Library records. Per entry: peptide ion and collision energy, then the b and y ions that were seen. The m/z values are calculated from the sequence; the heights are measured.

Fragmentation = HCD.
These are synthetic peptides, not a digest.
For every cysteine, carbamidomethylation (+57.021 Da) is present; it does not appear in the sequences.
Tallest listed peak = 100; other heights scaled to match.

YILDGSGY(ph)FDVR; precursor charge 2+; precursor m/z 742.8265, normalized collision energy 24
175.119 9 y1
274.187 26 y2
277.155 100 b2
390.239 12 b3
505.266 14 b4
536.283 7 y4
548.211 3 y9++
562.287 2 b5
604.753 72 y10++
661.295 3 y11++
779.312 7 y5
836.334 26 y6
923.366 15 y7
949.370 3 b8
980.387 38 y8
1095.414 60 y9
1208.498 61 y10
1211.466 7 b10

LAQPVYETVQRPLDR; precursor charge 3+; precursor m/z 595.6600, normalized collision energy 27
175.119 2 y1
185.128 6 b2
313.187 7 b3
492.783 3 y8++
557.304 5 y9++
638.836 9 y10++
688.370 5 y11++
736.896 100 y12++
800.926 8 y13++
801.414 7 b7
836.444 5 y14++

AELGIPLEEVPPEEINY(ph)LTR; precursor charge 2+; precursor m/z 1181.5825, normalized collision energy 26
201.087 1 b2
314.171 2 b3
371.193 18 b4
484.277 12 b5
656.303 6 y10++
694.413 1 b7
746.323 3 y5
823.456 1 b8
939.948 38 y15++
952.499 5 b9
1051.567 20 b10
1081.543 2 y18++
1117.493 1 y8
1214.545 6 y9
1311.598 100 y10
1410.667 7 y11
1539.709 2 y12
1878.888 9 y15

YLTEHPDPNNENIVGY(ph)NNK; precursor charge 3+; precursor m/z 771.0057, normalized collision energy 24
147.113 2 y1
261.156 2 y2
277.155 7 b2
375.199 2 y3
387.663 10 y6++
591.265 9 b10++
618.228 3 y4
622.769 2 y10++
644.304 8 b5
655.786 20 b11++
675.250 66 y5
712.807 60 b12++
728.317 6 y12++
769.350 54 b13++
774.318 100 y6
818.884 6 b14++
834.357 4 y14++
856.384 11 b7
887.402 14 y7
1001.445 19 y8
1017.931 9 y17++
1067.479 8 b9
1074.473 2 y18++
1130.488 2 y9
1181.522 3 b10
1310.565 7 b11
1424.608 8 b12
1537.692 2 b13

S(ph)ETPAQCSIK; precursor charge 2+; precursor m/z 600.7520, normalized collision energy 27
147.113 10 y1
260.197 2 y2
297.048 12 b2
347.229 3 y3
398.096 22 b3
402.208 25 y7++
452.731 17 y8++
507.260 15 y4
635.318 7 y5
706.355 11 y6
803.408 100 y7
904.456 11 y8

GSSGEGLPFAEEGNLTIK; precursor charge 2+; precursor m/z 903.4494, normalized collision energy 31
145.061 3 b2
147.113 3 y1
260.197 2 y2
361.245 4 y3
418.157 2 b5
474.329 2 y4
475.178 2 b6
588.262 5 b7
588.372 2 y5
609.822 10 y11++
645.393 9 y6
774.436 7 y7
903.478 16 y8
974.515 12 y9
1121.584 7 y10
1218.636 100 y11
1331.721 3 y12
1388.742 7 y13

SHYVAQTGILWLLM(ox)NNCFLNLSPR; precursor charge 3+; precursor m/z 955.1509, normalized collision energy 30
175.119 23 y1
180.106 4 y3++
225.098 34 b2
272.172 77 y2
359.204 100 y3
388.162 41 b3
472.288 21 y4
479.243 6 b9++
487.230 21 b4
535.785 12 b10++
558.267 12 b5
586.331 46 y5
628.825 15 b11++
685.367 7 b12++
686.326 19 b6
699.415 21 y6
787.373 9 b7
844.395 30 b8
846.483 26 y7
897.445 5 y14++
929.469 12 b16++
957.479 54 b9
1006.514 24 y8
1070.563 57 b10
1120.557 27 y9
1234.600 33 y10
1238.646 8 y21++
1256.642 19 b11
1369.726 13 b12
1381.635 15 y11
1494.719 13 y12

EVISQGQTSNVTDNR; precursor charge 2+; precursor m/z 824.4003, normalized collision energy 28
175.119 5 y1
229.118 65 b2
289.162 32 y2
342.202 23 b3
404.189 13 y3
429.234 9 b4
505.237 52 y4
557.293 7 b5
604.305 14 y5
610.287 9 y11++
614.314 5 b6
653.803 23 y12++
710.345 21 y13++
718.348 19 y6
742.373 6 b7
805.380 40 y7
843.421 4 b8
906.428 60 y8
1034.486 21 y9
1091.508 100 y10
1143.564 6 b11
1219.566 23 y11
1306.598 50 y12
1419.682 6 y13

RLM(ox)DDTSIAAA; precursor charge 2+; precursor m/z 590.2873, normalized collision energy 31
161.092 31 y2
232.129 7 y3
324.145 1 b5++
374.668 2 b6++
417.228 1 b3
418.184 4 b7++
474.726 4 b8++
510.245 5 b9++
532.255 3 b4
647.282 6 b5
748.329 10 b6
835.361 100 b7
948.445 59 b8
1019.483 47 b9
1090.520 1 b10

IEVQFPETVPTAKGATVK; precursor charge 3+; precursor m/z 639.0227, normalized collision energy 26
147.113 2 y1
243.134 61 b2
342.202 13 b3
436.764 13 y9++
470.261 7 b4
475.287 1 y5
486.298 1 y10++
536.822 2 y11++
601.343 4 y12++
603.382 1 y6
617.329 10 b5
649.869 100 y13++
714.382 3 b6
723.404 77 y14++
787.433 29 y15++
836.967 60 y16++
872.520 35 y9
901.488 14 y17++
944.472 2 b8
971.588 3 y10
1072.636 3 y11
1298.731 11 y13

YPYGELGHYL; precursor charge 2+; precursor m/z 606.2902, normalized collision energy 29
132.102 4 y1
261.123 34 b2
295.165 21 y2
424.187 6 b3
432.224 10 y3
459.211 45 b8++
476.232 5 y8++
481.208 2 b4
489.246 11 y4
524.759 100 y9++
540.743 12 b9++
602.330 14 y5
610.251 2 b5
723.335 3 b6
731.372 10 y6
780.356 8 b7
788.394 50 y7
917.415 29 b8
951.457 67 y8
1048.510 21 y9
1080.479 2 b9

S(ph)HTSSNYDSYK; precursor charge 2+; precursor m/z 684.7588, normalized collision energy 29
147.113 48 y1
305.065 59 b2
310.176 34 y2
395.174 6 y6++
397.208 67 y3
406.112 17 b3
493.144 5 b4
512.235 22 y4
601.260 14 y10++
675.298 14 y5
789.341 10 y6
876.373 28 y7
963.405 82 y8
1059.342 8 b9
1064.453 100 y9

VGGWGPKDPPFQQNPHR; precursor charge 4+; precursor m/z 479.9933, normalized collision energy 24
157.097 4 b2
175.119 3 y1
205.119 2 y3++
326.170 1 y5++
374.193 3 y9+++
390.199 2 y6++
399.201 3 b8++
409.231 11 y3
447.727 4 b9++
463.733 1 y7++
496.253 3 b10++
506.592 4 y13+++
512.260 4 y8++
523.274 7 y4
560.786 22 y9++
568.618 2 y14+++
569.788 2 b11++
587.625 15 y15+++
606.633 100 y16+++
633.817 2 b12++
651.332 9 y5
730.873 2 y12++
759.384 2 y13++
779.391 4 y6
797.394 2 b8
926.459 1 y7